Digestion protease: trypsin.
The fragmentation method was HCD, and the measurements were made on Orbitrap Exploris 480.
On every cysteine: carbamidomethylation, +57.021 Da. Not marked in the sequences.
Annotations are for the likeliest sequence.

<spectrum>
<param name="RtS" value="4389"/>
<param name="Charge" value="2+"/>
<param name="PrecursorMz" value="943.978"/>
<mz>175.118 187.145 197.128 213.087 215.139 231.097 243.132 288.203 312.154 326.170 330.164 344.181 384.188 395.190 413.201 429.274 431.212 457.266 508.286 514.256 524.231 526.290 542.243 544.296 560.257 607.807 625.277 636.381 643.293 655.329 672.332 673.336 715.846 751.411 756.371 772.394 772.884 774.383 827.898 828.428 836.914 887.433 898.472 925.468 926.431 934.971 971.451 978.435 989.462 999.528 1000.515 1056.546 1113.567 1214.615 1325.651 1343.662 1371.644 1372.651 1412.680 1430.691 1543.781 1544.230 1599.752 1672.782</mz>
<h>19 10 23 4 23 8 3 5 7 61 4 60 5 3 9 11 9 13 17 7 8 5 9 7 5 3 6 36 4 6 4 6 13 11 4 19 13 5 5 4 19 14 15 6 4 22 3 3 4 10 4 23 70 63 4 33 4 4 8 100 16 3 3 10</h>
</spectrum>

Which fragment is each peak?
y1+ at 175.118, y2+ at 288.203, y4+ at 508.286, y5+ at 636.381, y6+ at 751.411, y7+ at 898.472, y8+ at 999.528, y9+ at 1056.546, y10+ at 1113.567, y11+ at 1214.615, y11++ at 607.807, y12+ at 1343.662, y12++ at 672.332, y13+ at 1430.691, y13++ at 715.846, y14+ at 1543.781, y14++ at 772.394, y15++ at 836.914, y16++ at 887.433, b2+ at 215.139, b3+ at 344.181, b4+ at 457.266, b5+ at 544.296, b6+ at 673.336, b7+ at 774.383, b15+ at 1599.752, y12-H2O+ at 1325.651, y13-H2O+ at 1412.680, y15-H2O++ at 827.898, b2-H2O+ at 197.128, b3-H2O+ at 326.170, b5-H2O+ at 526.290, b6-H2O+ at 655.329, b7-H2O+ at 756.371, a2+ at 187.145, a4+ at 429.274, parent-H2O++ at 934.971, int(TE-H2O) at 213.087, int(TE) at 231.097, int(EI) at 243.132, int(EIS-H2O) at 312.154, int(EIS) at 330.164, int(TEIS) at 431.212

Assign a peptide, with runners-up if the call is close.
ITEISETGGTFDKGYLR
ID confidence: confident

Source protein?
3-hydroxyacyl-[acyl-carrier-protein] dehydratase FabA (fabA, Q1MN48, Rhizobium johnstonii), residues 40 to 56; number of other genes with the same peptide: 2.

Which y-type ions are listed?
y1, y2, y4, y5, y6, y7, y8, y9, y10, y11, y12, y13, y14, y15 and y16.

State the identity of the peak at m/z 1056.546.
The identity of the m/z 1056.546 peak is y9+: the last 9 residues (GTFDKGYLR), charge 1+.

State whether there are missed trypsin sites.
The count is 1, after K13.